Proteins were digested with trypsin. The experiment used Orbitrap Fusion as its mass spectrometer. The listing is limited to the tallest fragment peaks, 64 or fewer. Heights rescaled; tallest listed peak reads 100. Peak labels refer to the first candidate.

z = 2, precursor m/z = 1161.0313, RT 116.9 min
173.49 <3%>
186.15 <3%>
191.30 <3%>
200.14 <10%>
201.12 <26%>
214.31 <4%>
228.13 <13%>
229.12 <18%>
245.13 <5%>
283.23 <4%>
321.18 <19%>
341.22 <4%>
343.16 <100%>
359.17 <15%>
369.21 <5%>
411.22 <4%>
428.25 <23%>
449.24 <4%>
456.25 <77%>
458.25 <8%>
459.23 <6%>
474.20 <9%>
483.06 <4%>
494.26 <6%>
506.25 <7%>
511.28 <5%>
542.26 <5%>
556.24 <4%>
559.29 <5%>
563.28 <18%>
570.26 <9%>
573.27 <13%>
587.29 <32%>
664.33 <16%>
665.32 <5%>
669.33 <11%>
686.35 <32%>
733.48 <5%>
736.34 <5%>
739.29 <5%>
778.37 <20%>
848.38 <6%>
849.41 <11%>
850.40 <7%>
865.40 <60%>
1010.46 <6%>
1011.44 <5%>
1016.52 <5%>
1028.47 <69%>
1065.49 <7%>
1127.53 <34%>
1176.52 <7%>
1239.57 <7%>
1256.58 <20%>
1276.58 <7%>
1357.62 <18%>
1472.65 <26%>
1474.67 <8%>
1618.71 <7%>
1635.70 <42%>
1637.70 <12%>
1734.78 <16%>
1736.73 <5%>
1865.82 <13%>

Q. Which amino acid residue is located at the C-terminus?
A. Lysine, i.e. K.

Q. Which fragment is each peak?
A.
* 321.18 = y3 +SSK
* 449.24 = y4 +Q
* 506.25 = y5 +G
* 563.28 = y6 +G
* 664.33 = y7 +T
* 778.37 = y8 +N
* 865.40 = y9 +S
* 1028.47 = y10 +Y
* 1127.53 = y11 +V
* 1256.58 = y12 +E
* 1357.62 = y13 +T
* 1472.65 = y14 +D
* 1635.70 = y15 +Y
* 1734.78 = y16 +V
* 1865.82 = y17 +M
* 229.12 = b2 +DI
* 343.16 = b3 +N
* 456.25 = b4 +I
* 587.29 = b5 +M
* 686.35 = b6 +V
* 849.41 = b7 +Y
* 1065.49 = b9 +DT
* 848.38 = y9-NH3
* 1010.46 = y10-H2O
* 1011.44 = y10-NH3
* 570.26 = b5-NH3
* 669.33 = b6-NH3
* 1176.52 = b10-H2O
* 1276.58 = b11-NH3
* 201.12 = a2
* 428.25 = a4
* 559.29 = a5
* 200.14 = int. IN-CO
* 228.13 = int. IN
* 245.13 = int. IM
* 341.22 = int. INI
* 359.17 = int. NIM
* 458.25 = int. NIMV

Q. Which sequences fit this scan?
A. DINIMVYDTEVYSNTGGQSSK
Confidence in the match: 99%
Not ruled out: none in contention